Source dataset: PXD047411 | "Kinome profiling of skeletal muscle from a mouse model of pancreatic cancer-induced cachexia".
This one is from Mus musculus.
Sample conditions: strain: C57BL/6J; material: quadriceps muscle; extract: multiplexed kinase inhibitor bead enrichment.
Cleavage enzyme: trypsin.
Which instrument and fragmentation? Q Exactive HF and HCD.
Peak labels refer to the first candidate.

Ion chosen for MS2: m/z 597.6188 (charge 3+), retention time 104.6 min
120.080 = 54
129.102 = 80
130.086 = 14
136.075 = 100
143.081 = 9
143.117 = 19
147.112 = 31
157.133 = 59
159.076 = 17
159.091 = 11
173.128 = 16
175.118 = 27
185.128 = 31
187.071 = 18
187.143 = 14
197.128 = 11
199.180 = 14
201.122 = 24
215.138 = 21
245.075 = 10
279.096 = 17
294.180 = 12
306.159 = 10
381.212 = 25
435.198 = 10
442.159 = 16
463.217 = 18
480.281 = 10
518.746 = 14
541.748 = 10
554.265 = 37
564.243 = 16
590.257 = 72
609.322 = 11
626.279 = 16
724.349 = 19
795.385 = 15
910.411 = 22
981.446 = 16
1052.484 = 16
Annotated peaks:
147.112,y1
294.180,y2
381.212,y3
480.281,y4
609.322,y5
724.349,y6
795.385,y7
910.411,y8
981.446,y9
1052.484,y10
185.128,b2
463.217,b4
626.279,b5
129.102,y1-H2O
130.086,y1-NH3
157.133,a2
143.081,internal AA
159.076,internal AD-CO
187.071,internal AD
245.075,internal DE
279.096,internal YD
442.159,internal YDY
120.080,imm F
136.075,imm Y
Candidate: AIYDYIAADADEVSFK (99%)
Modifications: none; Formula: C82H119N17O28; Theoretical neutral mass: 1789.8410 Da; Mass error: -3.6 ppm; Matched intensity: 66%; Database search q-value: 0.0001